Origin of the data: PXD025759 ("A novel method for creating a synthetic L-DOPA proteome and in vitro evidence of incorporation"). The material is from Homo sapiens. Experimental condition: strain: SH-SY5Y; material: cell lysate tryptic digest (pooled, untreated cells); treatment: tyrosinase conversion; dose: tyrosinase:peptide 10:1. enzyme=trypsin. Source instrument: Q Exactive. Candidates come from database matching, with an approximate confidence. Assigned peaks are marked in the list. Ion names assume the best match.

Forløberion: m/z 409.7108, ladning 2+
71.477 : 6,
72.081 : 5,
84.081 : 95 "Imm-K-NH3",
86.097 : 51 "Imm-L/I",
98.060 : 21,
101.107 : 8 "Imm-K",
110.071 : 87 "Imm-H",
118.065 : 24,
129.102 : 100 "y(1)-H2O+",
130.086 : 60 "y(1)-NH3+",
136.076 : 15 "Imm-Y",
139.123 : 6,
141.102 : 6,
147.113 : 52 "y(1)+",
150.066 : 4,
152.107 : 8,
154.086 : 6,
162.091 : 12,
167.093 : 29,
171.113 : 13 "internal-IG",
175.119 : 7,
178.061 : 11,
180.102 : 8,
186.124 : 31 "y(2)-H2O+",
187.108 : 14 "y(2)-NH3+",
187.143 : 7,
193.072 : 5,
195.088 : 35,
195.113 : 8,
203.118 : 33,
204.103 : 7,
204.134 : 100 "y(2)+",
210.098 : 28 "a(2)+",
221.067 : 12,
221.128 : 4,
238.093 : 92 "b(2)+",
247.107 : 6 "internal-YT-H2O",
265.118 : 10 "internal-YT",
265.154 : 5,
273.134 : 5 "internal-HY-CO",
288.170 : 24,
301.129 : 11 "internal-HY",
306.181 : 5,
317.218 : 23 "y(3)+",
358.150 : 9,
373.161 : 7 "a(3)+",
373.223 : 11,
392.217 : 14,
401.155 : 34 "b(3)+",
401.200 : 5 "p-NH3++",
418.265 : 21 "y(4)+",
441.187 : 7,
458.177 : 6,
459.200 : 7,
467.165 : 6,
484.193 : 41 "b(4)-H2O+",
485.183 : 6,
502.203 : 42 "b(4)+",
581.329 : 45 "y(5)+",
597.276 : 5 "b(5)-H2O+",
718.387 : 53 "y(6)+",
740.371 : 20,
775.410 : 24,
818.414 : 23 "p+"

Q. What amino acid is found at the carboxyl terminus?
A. K, lysine.

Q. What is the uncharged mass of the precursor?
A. Computed: 817.407 Da. Method: (m/z − 1.00728) × 2.

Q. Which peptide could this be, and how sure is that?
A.
* [+43.0058]-GHYTIGK [highly likely, 90%]

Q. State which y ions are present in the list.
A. y1, y2, y3, y4, y5 and y6.

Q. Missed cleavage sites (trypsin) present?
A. The peptide contains none.

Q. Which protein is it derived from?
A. Tubulin alpha-1A chain (TUBA1A, Q71U36), residues 106 to 112 (shared; other genes: 6).

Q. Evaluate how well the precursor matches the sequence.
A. Taking 409.7114 as the calculated m/z, the error equals -1.5 ppm.